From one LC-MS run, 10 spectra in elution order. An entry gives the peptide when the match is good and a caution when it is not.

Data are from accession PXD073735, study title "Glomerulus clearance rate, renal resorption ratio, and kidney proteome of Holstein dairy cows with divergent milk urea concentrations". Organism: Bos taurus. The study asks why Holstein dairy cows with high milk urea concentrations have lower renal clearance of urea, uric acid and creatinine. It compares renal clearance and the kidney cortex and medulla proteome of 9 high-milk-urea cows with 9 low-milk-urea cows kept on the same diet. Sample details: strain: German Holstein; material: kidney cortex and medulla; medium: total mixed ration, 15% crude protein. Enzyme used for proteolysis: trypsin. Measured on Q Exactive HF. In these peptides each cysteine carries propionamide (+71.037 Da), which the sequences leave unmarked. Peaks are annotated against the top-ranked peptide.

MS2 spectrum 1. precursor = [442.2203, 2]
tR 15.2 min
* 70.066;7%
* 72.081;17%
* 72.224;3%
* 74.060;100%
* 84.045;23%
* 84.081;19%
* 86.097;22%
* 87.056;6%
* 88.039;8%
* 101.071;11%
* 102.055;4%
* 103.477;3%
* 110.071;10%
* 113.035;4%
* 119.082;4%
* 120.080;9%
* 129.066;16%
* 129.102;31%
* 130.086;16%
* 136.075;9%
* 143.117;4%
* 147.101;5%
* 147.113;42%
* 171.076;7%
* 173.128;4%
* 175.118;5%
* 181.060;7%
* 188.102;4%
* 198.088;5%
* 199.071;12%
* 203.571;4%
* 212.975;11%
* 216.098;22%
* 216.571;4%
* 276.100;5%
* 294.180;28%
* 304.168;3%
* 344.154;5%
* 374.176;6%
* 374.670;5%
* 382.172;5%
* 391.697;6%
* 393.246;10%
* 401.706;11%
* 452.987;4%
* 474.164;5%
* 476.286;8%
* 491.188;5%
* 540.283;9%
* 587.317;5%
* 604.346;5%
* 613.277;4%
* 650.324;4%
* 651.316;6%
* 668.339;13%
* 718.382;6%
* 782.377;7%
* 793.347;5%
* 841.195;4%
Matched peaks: no assignments
Best hit: no reliable match

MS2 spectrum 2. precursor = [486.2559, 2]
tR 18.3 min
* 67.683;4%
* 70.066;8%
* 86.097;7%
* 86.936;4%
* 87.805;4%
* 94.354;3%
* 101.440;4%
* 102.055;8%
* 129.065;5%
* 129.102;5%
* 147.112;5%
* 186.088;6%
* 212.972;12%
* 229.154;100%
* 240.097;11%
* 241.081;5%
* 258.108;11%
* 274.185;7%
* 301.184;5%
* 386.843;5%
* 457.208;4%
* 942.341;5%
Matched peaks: no assignments
Best hit: unknown

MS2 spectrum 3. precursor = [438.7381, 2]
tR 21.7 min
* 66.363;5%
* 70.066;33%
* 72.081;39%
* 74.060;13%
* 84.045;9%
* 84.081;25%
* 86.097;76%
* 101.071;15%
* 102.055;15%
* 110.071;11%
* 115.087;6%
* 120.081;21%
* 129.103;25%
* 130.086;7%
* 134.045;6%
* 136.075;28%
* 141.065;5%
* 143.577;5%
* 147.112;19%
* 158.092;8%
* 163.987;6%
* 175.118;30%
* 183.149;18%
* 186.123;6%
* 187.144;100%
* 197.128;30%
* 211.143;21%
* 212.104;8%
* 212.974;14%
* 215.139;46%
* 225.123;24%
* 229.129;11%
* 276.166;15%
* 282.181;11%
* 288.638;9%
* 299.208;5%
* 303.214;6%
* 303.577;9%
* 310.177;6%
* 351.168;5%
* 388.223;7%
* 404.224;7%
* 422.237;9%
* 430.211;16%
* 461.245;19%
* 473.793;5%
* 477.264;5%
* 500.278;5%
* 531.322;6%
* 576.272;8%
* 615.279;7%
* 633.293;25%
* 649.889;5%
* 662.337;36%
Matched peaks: no assignments
Best hit: not identified

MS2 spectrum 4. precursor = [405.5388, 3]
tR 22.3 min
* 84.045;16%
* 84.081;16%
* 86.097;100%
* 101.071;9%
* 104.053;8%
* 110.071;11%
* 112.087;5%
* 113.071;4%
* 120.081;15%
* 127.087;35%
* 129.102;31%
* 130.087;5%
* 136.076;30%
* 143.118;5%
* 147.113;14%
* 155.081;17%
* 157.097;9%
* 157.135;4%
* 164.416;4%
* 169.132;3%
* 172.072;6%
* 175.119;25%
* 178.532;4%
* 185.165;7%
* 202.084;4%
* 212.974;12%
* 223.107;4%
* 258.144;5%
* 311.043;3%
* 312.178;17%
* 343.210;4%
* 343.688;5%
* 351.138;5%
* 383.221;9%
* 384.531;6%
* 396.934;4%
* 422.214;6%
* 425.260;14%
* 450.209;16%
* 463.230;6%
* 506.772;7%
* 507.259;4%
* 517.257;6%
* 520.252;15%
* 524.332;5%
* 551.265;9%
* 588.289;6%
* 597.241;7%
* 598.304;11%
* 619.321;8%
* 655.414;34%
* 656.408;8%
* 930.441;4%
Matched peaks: no assignments
Best hit: no confident match

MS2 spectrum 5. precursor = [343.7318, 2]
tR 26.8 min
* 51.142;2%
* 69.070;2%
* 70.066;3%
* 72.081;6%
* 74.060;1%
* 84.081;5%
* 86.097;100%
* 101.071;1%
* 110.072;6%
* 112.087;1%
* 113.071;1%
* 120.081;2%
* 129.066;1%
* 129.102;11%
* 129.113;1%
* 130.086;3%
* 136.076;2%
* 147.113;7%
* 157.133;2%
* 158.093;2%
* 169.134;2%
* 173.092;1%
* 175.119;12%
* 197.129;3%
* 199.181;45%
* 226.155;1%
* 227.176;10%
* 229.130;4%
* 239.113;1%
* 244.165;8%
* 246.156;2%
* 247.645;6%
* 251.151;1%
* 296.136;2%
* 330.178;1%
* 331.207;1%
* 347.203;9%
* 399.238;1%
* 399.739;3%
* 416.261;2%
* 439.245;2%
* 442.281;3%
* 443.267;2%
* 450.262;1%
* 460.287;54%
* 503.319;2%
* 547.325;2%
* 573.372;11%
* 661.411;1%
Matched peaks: no assignments
Best hit: unidentified

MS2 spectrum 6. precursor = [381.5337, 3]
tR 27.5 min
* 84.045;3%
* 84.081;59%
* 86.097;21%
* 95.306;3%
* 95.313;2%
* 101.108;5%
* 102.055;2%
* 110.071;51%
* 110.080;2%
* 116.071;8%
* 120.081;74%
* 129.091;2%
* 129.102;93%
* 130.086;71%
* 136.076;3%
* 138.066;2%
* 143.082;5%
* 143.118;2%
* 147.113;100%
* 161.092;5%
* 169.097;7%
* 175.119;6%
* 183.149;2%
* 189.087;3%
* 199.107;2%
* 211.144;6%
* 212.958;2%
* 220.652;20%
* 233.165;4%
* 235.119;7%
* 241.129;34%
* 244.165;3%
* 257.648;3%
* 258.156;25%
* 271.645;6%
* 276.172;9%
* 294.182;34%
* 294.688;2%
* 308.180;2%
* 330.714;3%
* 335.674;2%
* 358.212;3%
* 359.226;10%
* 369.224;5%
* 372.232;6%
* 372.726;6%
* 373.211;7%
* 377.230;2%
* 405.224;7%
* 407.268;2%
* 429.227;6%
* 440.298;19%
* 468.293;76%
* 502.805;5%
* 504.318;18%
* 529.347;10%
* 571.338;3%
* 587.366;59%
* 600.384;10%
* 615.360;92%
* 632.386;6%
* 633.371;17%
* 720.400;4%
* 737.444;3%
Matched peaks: 147.11 y1, 373.21 y3, 633.37 y5, 720.40 y6, 429.23 y7++, 189.09 b2, 129.10 y1-H2O, 130.09 y1-NH3, 615.36 y5-H2O, 308.18 y5-H2O++, 161.09 a2, 199.11 TP internal, 235.12 PH internal, 358.21 LFP internal, 84.05 imm(E-H2O), 84.08 imm(K-NH3), 86.10 imm(L/I), 101.11 imm(K), 102.06 imm(E), 110.07 imm(H), 120.08 imm(F)
Best hit: STPHSLFPEK (uncertain)

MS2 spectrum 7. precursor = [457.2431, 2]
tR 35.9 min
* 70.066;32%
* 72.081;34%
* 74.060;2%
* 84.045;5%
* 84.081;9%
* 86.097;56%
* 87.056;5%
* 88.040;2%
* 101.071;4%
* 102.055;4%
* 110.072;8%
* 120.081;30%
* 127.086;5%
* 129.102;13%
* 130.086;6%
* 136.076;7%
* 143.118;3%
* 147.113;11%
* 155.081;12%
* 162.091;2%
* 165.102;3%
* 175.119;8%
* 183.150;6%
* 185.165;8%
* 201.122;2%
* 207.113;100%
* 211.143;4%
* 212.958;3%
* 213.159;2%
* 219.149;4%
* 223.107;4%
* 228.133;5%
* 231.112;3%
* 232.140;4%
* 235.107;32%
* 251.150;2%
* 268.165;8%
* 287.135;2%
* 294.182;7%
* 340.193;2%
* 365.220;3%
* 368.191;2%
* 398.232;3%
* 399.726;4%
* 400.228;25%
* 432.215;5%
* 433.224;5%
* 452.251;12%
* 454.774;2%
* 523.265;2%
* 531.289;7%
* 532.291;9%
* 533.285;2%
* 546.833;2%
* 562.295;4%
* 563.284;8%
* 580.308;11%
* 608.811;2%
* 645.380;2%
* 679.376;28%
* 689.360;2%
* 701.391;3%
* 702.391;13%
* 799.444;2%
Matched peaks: no assignments
Best hit: none found

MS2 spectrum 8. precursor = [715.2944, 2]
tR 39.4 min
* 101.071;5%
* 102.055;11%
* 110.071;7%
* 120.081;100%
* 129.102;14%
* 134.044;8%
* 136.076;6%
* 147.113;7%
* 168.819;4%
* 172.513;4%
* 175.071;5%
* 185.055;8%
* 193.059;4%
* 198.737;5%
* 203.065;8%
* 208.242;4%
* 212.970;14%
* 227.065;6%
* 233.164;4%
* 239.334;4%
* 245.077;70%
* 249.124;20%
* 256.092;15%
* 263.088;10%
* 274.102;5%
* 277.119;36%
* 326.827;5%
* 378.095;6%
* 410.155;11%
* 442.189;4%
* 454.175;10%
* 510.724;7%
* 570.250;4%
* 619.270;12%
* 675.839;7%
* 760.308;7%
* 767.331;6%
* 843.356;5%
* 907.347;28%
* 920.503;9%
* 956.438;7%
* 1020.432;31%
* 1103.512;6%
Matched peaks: no assignments
Best hit: not identified

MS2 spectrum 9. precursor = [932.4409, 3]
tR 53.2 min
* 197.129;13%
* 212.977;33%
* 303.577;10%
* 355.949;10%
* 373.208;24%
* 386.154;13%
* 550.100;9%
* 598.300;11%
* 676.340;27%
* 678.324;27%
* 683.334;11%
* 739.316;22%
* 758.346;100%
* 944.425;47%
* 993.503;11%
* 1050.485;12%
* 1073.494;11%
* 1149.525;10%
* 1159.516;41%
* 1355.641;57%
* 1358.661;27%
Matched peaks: no assignments
Best hit: unidentified

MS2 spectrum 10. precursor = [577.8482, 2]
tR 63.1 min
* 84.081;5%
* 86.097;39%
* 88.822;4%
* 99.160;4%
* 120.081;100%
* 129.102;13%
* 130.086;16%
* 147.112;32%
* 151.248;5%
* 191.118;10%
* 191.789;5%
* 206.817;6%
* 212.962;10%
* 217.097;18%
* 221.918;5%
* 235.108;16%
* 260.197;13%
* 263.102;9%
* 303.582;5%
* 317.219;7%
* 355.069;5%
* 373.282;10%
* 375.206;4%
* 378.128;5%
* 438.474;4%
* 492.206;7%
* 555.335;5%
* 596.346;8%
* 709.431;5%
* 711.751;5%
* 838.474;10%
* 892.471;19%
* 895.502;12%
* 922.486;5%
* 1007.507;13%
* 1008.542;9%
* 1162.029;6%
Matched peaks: no assignments
Best hit: unknown